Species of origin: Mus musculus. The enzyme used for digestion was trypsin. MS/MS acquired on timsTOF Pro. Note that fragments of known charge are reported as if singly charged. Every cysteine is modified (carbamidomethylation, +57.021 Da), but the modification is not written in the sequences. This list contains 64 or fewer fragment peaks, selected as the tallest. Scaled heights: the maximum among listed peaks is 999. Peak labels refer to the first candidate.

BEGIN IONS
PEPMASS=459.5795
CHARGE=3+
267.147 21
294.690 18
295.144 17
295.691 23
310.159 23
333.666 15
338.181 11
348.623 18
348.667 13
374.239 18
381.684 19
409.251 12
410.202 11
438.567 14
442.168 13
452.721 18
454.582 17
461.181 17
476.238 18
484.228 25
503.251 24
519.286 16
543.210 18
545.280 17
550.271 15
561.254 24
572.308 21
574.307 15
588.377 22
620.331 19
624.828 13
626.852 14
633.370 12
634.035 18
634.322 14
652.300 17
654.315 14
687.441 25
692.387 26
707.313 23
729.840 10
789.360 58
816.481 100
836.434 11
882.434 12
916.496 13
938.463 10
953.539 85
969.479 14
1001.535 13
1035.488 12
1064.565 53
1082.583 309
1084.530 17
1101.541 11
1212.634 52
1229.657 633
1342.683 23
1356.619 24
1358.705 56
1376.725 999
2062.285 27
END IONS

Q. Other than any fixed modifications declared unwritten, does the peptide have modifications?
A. Yes. Reportable: hydroxyisobutyrylation on K7.

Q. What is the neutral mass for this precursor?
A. Multiplying (m/z − 1.00728) by 3 gives a neutral mass of 1375.717 Da.

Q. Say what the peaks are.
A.
374.239 y3+ +LNK
588.377 y4+ +K(hib)
294.690 y4++
687.441 y5+ +V
816.481 y6+ +E
953.539 y7+ +H
1082.583 y8+ +E
1229.657 y9+ +F
295.144 b2+ +FF
561.254 b4+ +EH
789.360 b6+ +EV
1064.565 y8-H2O+
1212.634 y9-NH3+
550.271 b8-NH3++
267.147 a2+
1376.725 parent+

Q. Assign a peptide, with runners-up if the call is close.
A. FFEHEVK(hib)LNK (0.90)

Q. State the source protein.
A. V-type proton ATPase subunit d 1 (Atp6v0d1, P51863), residues 294 to 303.

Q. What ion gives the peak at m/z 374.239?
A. Identity of m/z 374.239: y3+ - the last 3 residues (LNK), charge 1+.

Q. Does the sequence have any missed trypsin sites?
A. No missed cleavages.